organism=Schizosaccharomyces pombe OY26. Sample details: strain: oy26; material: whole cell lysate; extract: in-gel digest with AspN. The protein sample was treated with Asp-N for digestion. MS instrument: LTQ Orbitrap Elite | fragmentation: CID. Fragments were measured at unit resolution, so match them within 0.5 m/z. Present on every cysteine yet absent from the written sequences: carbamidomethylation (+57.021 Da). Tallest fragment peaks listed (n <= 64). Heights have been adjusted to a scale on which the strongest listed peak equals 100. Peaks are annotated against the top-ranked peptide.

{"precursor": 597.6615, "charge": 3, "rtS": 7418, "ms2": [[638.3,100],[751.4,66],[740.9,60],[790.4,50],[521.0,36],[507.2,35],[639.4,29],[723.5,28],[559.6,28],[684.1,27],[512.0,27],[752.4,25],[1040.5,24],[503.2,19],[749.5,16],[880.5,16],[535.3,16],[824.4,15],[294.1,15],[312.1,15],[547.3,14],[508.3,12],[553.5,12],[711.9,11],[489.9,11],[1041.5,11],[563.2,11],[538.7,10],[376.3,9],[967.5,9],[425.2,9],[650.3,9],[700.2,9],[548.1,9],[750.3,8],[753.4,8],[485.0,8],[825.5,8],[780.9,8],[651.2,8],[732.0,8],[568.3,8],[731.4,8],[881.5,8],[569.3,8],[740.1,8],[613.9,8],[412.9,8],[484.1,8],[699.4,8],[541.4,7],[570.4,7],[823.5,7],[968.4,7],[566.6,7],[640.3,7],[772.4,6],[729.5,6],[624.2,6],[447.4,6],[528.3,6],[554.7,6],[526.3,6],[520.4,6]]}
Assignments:
294.1  y2
507.2  y4
638.3  y5
751.4  y6
880.5  y7
967.5  y8
684.1  y12 2+
740.9  y13 2+
790.4  y14 2+
559.6  y15 3+
312.1  b3
425.2  b4
624.2  b6
723.5  b7
824.4  b8
412.9  b8 2+
1040.5  b10
521.0  b10 2+
700.2  b13 2+
749.5  b14 2+
731.4  y13-H2O 2+
447.4  b9-H2O 2+
568.3  b11-H2O 2+
376.3  y6 2+ or y3-NH3
508.3  y4 isotope
639.4  y5 isotope
752.4  y6 isotope
825.5  b8 isotope
881.5  y7 isotope
968.4  y8 isotope
1041.5  b10 isotope
Rank 1: DPVIKAVTSEIMNVFK - confident
Formula: C81H135N19O24S
Theoretical neutral mass: 1789.9648 Da
Mass error: -1.2 ppm
Matched intensity: 70%
Bonds covered: 13 of 15
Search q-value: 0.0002
Source protein: Lon protease homolog, mitochondrial (pim1, Q09769)
Position in protein: 339-354
Taxon: Schizosaccharomyces pombe
Order not fixed by the main ion series: K5-A6, F15-K16